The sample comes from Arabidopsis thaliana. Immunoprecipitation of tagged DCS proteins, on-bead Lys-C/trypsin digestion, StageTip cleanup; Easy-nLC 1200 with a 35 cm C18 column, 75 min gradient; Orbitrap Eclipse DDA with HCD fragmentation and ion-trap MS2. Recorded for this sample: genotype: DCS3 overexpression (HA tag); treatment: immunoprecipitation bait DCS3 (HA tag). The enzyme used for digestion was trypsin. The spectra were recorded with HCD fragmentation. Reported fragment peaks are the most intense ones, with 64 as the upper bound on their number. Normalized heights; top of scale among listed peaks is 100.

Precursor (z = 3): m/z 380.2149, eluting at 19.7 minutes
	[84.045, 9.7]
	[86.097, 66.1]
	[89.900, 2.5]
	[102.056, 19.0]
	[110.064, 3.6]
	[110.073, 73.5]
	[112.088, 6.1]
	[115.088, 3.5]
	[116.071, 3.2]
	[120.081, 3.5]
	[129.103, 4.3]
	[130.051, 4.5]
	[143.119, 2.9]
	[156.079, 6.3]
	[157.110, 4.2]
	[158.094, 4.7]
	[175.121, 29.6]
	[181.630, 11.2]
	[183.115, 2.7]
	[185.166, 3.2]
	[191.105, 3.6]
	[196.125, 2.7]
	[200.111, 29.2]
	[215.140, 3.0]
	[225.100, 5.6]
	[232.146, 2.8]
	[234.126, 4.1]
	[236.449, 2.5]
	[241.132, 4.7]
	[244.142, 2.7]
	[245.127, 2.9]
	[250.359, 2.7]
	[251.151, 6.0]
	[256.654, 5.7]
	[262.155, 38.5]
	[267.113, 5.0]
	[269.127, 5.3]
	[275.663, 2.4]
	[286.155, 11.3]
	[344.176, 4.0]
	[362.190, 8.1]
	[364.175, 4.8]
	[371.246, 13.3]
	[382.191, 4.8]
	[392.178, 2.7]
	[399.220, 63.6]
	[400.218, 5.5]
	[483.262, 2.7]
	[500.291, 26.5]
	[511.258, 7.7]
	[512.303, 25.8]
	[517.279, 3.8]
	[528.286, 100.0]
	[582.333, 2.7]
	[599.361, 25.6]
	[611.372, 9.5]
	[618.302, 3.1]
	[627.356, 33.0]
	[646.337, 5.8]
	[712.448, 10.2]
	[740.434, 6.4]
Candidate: RELEVIHSR (confidence 0.99)
Modified residues: none | Bond coverage: 6 of 8 | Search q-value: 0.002 | Observed mass: 1137.623 Da
Peak annotations: 84.045 (imm(E-18)); 86.097 (imm(L/I)); 102.056 (imm(E)); 110.073 (imm(H)); 112.088 (imm(R-17)); 157.110 (y(1)-18); 158.094 (y(1)-17); 175.121 (y(1)); 191.105 (y(3)-18^2); 200.111 (y(3)^2); 225.100 (internal HS); 244.142 (y(2)-18); 245.127 (y(2)-17); 256.654 (y(4)^2); 262.155 (y(2)); 269.127 (b(2)-17); 286.155 (b(2)); 371.246 (a(3)); 382.191 (y(3)-17); 399.220 (y(3)); 483.262 (y(8)-17^2); 500.291 (a(4)); 511.258 (b(4)-17); 512.303 (y(4)); 528.286 (b(4)); 599.361 (a(5)); 611.372 (y(5)); 627.356 (b(5)); 712.448 (a(6)); 740.434 (b(6))